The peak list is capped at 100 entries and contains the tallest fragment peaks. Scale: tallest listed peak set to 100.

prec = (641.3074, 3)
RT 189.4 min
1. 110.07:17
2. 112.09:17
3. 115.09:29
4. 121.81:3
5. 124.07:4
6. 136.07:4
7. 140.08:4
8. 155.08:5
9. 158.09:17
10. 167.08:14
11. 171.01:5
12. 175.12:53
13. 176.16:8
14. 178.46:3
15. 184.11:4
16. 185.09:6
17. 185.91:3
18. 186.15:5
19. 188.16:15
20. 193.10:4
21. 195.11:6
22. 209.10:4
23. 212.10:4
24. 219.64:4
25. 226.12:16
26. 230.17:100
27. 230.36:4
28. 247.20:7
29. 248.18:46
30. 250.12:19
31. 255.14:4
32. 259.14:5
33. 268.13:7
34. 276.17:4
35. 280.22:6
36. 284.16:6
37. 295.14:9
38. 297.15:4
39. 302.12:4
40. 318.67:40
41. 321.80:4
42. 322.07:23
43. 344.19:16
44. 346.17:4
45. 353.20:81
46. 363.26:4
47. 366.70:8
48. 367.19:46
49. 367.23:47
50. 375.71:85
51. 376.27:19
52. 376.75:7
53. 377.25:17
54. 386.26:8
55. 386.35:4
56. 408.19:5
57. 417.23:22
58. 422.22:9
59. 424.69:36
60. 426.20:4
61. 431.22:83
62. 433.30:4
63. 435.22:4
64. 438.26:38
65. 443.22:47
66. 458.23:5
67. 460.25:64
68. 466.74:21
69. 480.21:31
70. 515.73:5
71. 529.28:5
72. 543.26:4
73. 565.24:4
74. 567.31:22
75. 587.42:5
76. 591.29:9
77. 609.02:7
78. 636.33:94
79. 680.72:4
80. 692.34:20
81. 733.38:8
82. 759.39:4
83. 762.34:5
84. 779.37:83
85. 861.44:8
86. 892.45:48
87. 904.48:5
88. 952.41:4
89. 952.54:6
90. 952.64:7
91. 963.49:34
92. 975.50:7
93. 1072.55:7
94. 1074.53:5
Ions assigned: imm. H (110.07), imm. R-NH3 (112.09), y1-NH3 (158.09), int PS-H2O (167.08), y1 (175.12), int PS (185.09), b2++ (219.64), int PQ (226.12), whole tag (230.17), y2-NH3 (259.14), y2 (276.17), b3++ (284.16), int PQA (297.15), b4-H3PO4++ (318.67), y3-NH3 (346.17), b5-H3PO4++ (367.19), b1 (367.23), b6-H3PO4++ (431.22), b2 (438.26), y4-NH3 (443.22), y4 (460.25), b7-H3PO4++ (466.74), b6++ (480.21), b7++ (515.73), b3 (567.31), y5 (591.29), b4-H3PO4 (636.33), y6 (692.34), b5-H3PO4 (733.38), y7-NH3 (762.34), y7 (779.37), b6-H3PO4 (861.44), y8 (892.45), y9 (963.49), y10-NH3 (1074.53)
Candidate: [TMT6plex]-HAES[Phospho]PQALSTMPSTR, 99%
Modified residues: a TMT 6/10/11-plex tag on the N-terminus and phosphorylation on S4 | Formula: C74[13C]4H130N22[15N]O29PS | Calculated monoisotopic mass: 1920.8968 Da | Precursor mass error: +1.9 ppm | Cleavages seen: 11 of 14 | Protein match: Uncharacterized protein (CHLRE_11g475600v5, A0A2K3D8B9) | Protein's organism: Chlamydomonas reinhardtii | Precursor neutral mass: 1920.900 Da | Order not shown by the fragments: S4-Q6, P12-S13

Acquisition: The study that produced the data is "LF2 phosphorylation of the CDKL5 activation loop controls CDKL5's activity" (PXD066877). This sample is of Chlamydomonas reinhardtii origin. Sample details: method: TMT 6-plex, Q Exactive Plus. Digest: trypsin. The fragmentation method was HCD.